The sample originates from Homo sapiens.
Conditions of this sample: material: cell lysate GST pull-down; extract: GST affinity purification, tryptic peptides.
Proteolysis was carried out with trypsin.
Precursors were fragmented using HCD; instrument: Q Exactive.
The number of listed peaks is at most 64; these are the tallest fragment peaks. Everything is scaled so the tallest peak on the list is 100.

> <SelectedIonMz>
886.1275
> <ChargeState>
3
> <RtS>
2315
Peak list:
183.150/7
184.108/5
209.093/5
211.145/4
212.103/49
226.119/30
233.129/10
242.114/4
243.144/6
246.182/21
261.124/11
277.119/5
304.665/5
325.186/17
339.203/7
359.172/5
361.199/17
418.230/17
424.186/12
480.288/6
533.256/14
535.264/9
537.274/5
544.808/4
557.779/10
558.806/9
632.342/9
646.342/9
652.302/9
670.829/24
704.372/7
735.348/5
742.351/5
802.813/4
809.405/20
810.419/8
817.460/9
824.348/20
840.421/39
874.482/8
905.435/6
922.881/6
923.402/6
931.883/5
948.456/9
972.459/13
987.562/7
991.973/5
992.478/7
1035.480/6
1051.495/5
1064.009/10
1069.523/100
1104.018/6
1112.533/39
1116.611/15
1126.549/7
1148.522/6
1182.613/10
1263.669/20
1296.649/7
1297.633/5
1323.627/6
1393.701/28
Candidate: NKK(cam)FELGLEFPNLPYYIDGDVK
Match confidence: 0.50
Could also be: NKKFE(cam)LGLEFPNLPYYIDGDVK (prob. 0.20)
The fragments leave the site open.
Precursor neutral mass: 2655.361 Da
What each peak is (top candidate): [(1069.523, "y9"), (212.103, "int(PN)"), (226.119, "b2-NH3"), (1393.701, "y12"), (246.182, "y2"), (1263.669, "b10"), (809.405, "y7"), (325.186, "int(PNL)"), (418.230, "y4"), (1116.611, "b9"), (533.256, "y5"), (972.459, "y8"), (424.186, "int(PYY)"), (261.124, "int(PY)"), (1182.613, "y10"), (233.129, "int(PY-CO)"), (535.264, "y9^2"), (817.460, "b6"), (646.342, "y6"), (652.302, "int(PYYID)"), (632.342, "b10^2"), (558.806, "b9^2"), (874.482, "b7"), (987.562, "b8"), (183.150, "int(LP-CO)"), (1296.649, "y11"), (704.372, "b5"), (243.144, "b2"), (537.274, "int(LPYY)"), (359.172, "int(FPN)"), (184.108, "int(PN-CO)"), (277.119, "int(FE)"), (211.145, "int(LP)")]